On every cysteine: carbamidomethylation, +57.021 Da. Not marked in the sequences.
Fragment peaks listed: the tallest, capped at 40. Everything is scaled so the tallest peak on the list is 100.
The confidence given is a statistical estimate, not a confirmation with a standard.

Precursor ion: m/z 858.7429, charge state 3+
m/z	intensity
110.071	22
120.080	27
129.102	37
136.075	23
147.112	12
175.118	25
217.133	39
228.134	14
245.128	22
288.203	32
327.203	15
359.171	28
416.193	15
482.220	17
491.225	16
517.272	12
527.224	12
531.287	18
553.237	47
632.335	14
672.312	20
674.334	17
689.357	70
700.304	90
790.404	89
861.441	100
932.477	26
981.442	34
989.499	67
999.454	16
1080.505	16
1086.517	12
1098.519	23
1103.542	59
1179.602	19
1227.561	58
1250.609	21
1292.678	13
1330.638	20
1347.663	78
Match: AETHNFPTTVEPFNGAATGTGGEIR (secure, 99%)
Intensity explained: 87% | Observed mass: 2573.207 Da
Fragment assignments:
imm(H): 110.071
imm(F): 120.080
y_1: 175.118
int(FP-CO): 217.133
int(FP): 245.128
y_2: 288.203
int(NFP): 359.171
int(PFNG): 416.193
b_9-H2O(2+): 491.225
y_5: 531.287
b_5: 553.237
y_6: 632.335
a_6: 672.312
y_14(2+): 674.334
y_7: 689.357
b_6: 700.304
y_8: 790.404
y_9: 861.441
y_10: 932.477
b_9-H2O: 981.442
y_11: 989.499
b_9: 999.454
b_10-H2O: 1080.505
y_12-NH3: 1086.517
b_10: 1098.519
y_12: 1103.542
b_11: 1227.561
y_13: 1250.609
y_14-NH3: 1330.638
y_14: 1347.663

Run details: The sample was sourced from Prevotella intermedia ATCC 25611 = DSM 20706. The peptides result from digestion with trypsin. Instrument = Orbitrap Fusion Lumos.